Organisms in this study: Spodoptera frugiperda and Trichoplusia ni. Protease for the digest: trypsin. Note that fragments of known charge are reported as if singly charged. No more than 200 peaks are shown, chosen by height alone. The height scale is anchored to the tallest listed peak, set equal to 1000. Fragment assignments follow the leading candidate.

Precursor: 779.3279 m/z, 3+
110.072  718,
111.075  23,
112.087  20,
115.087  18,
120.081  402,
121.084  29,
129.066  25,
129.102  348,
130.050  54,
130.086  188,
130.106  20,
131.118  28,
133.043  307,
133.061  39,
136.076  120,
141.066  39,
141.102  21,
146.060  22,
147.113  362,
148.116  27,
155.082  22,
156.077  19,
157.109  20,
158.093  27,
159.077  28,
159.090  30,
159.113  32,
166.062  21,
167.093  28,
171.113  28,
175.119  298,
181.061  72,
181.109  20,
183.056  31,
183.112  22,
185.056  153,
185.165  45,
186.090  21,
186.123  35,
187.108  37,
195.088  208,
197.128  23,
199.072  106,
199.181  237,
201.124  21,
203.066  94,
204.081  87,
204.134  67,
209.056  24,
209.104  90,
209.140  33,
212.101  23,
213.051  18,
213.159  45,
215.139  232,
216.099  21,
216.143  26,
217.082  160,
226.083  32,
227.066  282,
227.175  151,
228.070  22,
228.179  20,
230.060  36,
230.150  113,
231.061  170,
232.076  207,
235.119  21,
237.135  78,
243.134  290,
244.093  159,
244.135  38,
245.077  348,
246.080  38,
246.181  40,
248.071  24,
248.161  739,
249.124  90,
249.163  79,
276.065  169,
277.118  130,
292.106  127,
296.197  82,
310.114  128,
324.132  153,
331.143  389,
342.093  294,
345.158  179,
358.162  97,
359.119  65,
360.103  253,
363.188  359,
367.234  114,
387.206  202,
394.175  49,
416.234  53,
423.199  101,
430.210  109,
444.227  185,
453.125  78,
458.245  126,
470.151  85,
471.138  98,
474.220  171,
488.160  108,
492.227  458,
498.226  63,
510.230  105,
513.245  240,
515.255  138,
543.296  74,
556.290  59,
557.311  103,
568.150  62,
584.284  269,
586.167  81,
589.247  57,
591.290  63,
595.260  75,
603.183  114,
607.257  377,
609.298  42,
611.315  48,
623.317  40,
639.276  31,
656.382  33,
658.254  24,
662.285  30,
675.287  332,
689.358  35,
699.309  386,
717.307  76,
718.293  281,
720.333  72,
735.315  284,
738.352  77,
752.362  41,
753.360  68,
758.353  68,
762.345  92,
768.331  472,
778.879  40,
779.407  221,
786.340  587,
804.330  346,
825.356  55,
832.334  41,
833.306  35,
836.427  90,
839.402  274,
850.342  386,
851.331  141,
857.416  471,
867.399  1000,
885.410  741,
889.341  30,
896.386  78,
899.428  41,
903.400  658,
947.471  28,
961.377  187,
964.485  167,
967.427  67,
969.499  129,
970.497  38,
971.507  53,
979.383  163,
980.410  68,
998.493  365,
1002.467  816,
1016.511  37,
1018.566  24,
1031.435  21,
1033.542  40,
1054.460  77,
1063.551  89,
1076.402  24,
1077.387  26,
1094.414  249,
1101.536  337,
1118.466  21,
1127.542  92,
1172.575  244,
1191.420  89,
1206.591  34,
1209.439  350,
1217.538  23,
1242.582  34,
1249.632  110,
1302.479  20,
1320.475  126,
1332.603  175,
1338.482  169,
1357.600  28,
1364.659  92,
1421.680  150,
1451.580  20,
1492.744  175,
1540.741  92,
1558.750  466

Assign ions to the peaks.
110.072 = H immonium, 111.075 = H immonium 13C, 120.081 = F immonium, 121.084 = F immonium 13C, 129.102 = y1-18, 130.086 = y1-17, 130.106 = y1-18 13C, 147.113 = y1, 148.116 = y1 13C, 159.113 = internal-SV-28, 181.109 = internal-HA-28, 185.056 = internal-DS-18, 185.165 = internal-VL-28, 187.108 = internal-SV, 199.072 = internal-DT-18, 203.066 = internal-DS, 209.104 = internal-HA, 209.140 = internal-VH-28, 213.159 = internal-VL, 215.139 = internal-LE-28, 216.099 = internal-DQ-28, 216.143 = internal-LE-28 13C, 217.082 = internal-DT, 227.066 = internal-ED-18, 228.070 = internal-ED-18 13C, 230.150 = y2-18, 231.061 = internal-DD, 237.135 = internal-VH, 243.134 = internal-LE, 244.093 = internal-DQ, 244.135 = internal-LE 13C, 245.077 = internal-ED, 246.080 = internal-ED 13C, 248.161 = y2, 249.124 = a2, 249.163 = y2 13C, 277.118 = b2, 324.132 = internal-HAD, 342.093 = internal-EDD-18, 358.162 = internal-LED, 359.119 = internal-DQD, 360.103 = internal-EDD, 363.188 = y3, 423.199 = internal-VHAD, 474.220 = y4-18, 488.160 = internal-DEDQ, 492.227 = y4, 513.245 = b4, 556.290 = a5, 584.284 = b5, 589.247 = y5-18, 607.257 = y5, 699.309 = b6, 717.307 = y6-18, 718.293 = y6-17, 735.315 = y6, 768.331 = b7-18, 786.340 = b7, 832.334 = y7-18, 850.342 = y7, 857.416 = a8, 867.399 = b8-18, 885.410 = b8, 961.377 = y8-18, 970.497 = a9, 979.383 = y8, 998.493 = b9, 1076.402 = y9-18, 1077.387 = y9-17, 1094.414 = y9, 1127.542 = b10, 1191.420 = y10-18, 1209.439 = y10, 1320.475 = y11-18, 1338.482 = y11, 1357.600 = b12

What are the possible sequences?
FEVHADSVLEDDEDQDEDTK
ID confidence: 99%
Other contenders: none in contention

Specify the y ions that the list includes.
y1, y2, y3, y4, y5, y6, y7, y8, y9, y10 and y11.